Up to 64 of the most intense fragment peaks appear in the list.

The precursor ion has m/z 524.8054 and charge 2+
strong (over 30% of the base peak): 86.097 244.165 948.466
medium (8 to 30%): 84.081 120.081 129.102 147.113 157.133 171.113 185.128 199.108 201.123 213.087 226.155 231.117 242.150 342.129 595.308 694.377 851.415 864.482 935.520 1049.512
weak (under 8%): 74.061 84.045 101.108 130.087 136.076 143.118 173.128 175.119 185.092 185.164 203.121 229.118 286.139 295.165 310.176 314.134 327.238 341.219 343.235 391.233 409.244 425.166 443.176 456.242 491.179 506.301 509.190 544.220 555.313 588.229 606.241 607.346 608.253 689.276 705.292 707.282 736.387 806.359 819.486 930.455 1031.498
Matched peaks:
m/z 147.113: y1 +K
m/z 310.176: y2 +Y
m/z 409.244: y3 +V
m/z 595.308: y5 +AD
m/z 694.377: y6 +V
m/z 864.482: y8 +GL
m/z 935.520: y9 +A
m/z 185.128: b2 +IA
m/z 242.150: b3 +G
m/z 129.102: y1-H2O
m/z 130.087: y1-NH3
m/z 391.233: y3-H2O
m/z 157.133: a2
m/z 286.139: internal VAD
m/z 341.219: internal AGLV
m/z 84.081: immonium K-NH3
m/z 86.097: immonium L/I
m/z 101.108: immonium K
m/z 136.076: immonium Y
First choice: IAGLVADVYK
How sure: high
Next best: none close
Modified residues: none
Elemental formula: C49H81N11O14
Explained intensity: 37%
Measured neutral mass: 1047.596 Da
Stretches of unproven order: A6-D7

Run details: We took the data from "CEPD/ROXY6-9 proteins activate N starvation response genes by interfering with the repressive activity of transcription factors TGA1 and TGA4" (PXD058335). Species sampled: Arabidopsis thaliana. Digestion: trypsin. The experiment used Q Exactive HF as its mass spectrometer. Fragments with a clear isotope pattern were recalculated as singly charged ions.